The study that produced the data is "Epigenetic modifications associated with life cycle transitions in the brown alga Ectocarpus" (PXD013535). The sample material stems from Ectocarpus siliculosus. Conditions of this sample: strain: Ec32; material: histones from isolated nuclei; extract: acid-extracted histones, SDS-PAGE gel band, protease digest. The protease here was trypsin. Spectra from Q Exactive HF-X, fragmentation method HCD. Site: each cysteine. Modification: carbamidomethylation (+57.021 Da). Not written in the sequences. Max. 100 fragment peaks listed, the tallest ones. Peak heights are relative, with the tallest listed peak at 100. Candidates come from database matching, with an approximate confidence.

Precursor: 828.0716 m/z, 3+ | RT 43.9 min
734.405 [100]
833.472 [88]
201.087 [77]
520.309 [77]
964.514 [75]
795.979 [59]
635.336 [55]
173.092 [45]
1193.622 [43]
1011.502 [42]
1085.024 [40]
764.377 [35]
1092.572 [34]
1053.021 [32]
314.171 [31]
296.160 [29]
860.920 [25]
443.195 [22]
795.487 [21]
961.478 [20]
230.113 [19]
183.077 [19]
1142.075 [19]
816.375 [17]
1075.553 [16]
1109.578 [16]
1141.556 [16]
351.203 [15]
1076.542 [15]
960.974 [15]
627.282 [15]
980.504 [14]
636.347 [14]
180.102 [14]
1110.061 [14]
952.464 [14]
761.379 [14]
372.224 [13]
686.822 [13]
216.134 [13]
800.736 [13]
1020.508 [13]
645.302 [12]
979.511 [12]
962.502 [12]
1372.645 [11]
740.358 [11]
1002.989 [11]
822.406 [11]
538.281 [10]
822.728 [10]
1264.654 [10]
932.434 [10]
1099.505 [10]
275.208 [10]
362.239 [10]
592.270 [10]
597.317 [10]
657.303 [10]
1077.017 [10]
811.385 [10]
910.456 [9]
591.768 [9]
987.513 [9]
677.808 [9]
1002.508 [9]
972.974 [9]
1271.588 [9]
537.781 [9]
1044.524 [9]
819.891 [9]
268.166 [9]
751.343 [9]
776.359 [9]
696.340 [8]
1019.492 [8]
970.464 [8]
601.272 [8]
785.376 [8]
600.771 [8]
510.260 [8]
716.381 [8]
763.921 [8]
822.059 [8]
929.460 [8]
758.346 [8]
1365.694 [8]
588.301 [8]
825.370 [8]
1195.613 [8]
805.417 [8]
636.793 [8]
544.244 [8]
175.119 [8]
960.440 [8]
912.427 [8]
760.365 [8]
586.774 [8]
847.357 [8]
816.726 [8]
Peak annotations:
275.208  y2 +KK
362.239  y3 +S
520.309  y5 +GT
635.336  y6 +D
734.405  y7 +V
833.472  y8 +V
964.514  y9 +M
1092.572  y10 +Q
1193.622  y11 +T
597.317  y11++
1264.654  y12 +A
1365.694  y13 +T
860.920  y16++ +HAM[+15.9949]
910.456  y17++ +V
960.974  y18++ +T
1011.502  y19++ +T
1085.024  y20++ +M[+15.9949]
1141.556  y21++ +L
761.379  y21+++
201.087  b2 +EA
314.171  b3 +L
970.464  b9
645.302  b12++ +M[+15.9949]TA
825.370  b15++ +TQM
1075.553  y10-NH3
537.781  y10-H2O++
538.281  y10-NH3++
1002.989  y19-NH3++
1053.021  y20-CH4SO++
183.077  b2-H2O
296.160  b3-H2O
443.195  b4-H2O
544.244  b5-H2O
952.464  b9-H2O
600.771  b11-H2O++
686.822  b13-H2O++
751.343  b14-NH3++
173.092  a2
216.134  internal-SK
230.113  internal-TQ
601.272  b11-H2O++ isotope
961.478  y18++ isotope
Putative IDs:
1. EALM[+15.9949]TTVHAM[+15.9949]TATQMVVDGTSKK	99%
Modified residues: oxidation on M4 and oxidation on M10 | Calculated mass: 2481.1913 Da | Matched intensity: 62% | Bond coverage: 18 of 22 | Protein match: Glyceraldehyde-3-phosphate dehydrogenase (GAP, D7FSU9) | Organism: Ectocarpus siliculosus